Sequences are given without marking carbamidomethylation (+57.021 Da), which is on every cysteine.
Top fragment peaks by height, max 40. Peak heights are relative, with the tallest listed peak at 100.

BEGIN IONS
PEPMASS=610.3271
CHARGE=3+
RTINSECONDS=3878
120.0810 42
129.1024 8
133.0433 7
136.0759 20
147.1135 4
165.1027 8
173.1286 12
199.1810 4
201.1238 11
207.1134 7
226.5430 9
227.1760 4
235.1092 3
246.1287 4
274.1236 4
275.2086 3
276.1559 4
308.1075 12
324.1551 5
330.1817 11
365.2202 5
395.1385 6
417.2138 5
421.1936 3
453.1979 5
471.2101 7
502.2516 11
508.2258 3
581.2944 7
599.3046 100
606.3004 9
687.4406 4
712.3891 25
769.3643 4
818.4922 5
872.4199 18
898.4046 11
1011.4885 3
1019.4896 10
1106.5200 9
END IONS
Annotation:
136.08: imm. Y
898.40: b7
606.30: b5
129.10: y1-H2O
818.49: y7
147.11: y1
687.44: y6
769.36: b6
1011.49: b8
275.21: y2
Sequence: RYANTYEIMLDAIKK
Match confidence: 90%
Other candidates: -
Monoisotopic mass: 1827.9553 Da
Matched intensity: 16%
Bond coverage: 7 of 14
From protein: 3-methyl-2-oxobutanoate hydroxymethyltransferase (panB, H9UEL1)
Location: 231-245
Species: Fervidobacterium pennivorans
Order not fixed by the main ion series: R1-T5, L10-I13
Another precursor seems to contribute: LSFCLPPEEK [z=2] - b2 201.12, y2 276.16, y4 502.25, b4 508.23, y5 599.30, y6 712.39, y7 872.42, y8 1019.49, y9 1106.52

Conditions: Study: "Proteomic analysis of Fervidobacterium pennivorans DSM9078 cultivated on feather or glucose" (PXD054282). The specimen is from Fervidobacterium pennivorans DSM 9078. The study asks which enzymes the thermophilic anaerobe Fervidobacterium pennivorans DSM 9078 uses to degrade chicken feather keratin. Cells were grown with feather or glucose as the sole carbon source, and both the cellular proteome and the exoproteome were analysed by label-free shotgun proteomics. Sample conditions: strain: DSM 9078; genome: CP003260. Digestion protease: trypsin. Run on Orbitrap Exploris 480.